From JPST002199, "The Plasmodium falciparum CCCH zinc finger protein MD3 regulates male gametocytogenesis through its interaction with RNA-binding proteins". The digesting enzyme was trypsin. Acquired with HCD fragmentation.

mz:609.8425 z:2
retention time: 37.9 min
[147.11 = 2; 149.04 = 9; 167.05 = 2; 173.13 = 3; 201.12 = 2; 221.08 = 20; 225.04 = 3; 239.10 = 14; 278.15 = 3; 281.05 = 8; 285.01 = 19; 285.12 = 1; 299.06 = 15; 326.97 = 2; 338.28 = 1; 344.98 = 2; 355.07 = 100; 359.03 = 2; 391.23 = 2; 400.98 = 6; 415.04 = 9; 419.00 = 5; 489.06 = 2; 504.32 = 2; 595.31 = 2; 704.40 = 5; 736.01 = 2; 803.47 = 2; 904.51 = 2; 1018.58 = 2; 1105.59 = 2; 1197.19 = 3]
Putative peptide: ISNTVAELLMK
Certainty: 90%
PTMs: none; Formula: C53H95N13O17S; Calculated monoisotopic mass: 1217.6690 Da; Residues the ladder does not order: A6-E7
Ion assignments: 147.11 [y1], 278.15 [y2], 391.23 [y3], 504.32 [y4], 704.40 [y6], 803.47 [y7], 904.51 [y8], 1018.58 [y9], 1105.59 [y10], 201.12 [b2], 173.13 [a2]